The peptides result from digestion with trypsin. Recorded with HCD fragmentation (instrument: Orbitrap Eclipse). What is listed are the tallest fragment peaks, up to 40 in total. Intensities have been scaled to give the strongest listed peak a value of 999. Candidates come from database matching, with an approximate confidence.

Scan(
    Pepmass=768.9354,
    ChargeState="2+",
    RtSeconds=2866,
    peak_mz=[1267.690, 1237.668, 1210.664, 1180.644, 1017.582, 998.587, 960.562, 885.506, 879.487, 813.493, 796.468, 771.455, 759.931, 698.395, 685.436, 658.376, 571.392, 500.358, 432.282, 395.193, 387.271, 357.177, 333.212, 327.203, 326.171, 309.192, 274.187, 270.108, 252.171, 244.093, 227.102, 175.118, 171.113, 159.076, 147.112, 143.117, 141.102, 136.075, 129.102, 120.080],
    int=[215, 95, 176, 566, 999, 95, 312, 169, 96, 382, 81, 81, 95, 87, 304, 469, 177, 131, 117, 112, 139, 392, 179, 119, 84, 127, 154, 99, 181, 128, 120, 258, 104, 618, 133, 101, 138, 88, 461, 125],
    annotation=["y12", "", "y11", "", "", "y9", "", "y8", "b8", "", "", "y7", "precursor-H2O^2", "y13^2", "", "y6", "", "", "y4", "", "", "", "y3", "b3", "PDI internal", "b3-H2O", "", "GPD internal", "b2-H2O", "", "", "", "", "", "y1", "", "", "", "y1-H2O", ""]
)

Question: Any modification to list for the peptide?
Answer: Yes. Present: formylation on the N-terminus.

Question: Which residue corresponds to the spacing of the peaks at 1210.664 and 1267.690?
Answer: Delta = 57.026; match: glycine (G) (residue mass 57.021).

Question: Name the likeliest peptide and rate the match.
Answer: (+27.99)-LKGPDINLPEVSVK
Probability correct: 0.85
Alternative assignments: none

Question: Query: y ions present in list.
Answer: y1, y3, y4, y6, y7, y8, y9, y11, y12 and y13.

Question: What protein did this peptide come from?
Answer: AHNAK nucleoprotein (Ahnak, E9Q616), residues 681 to 694.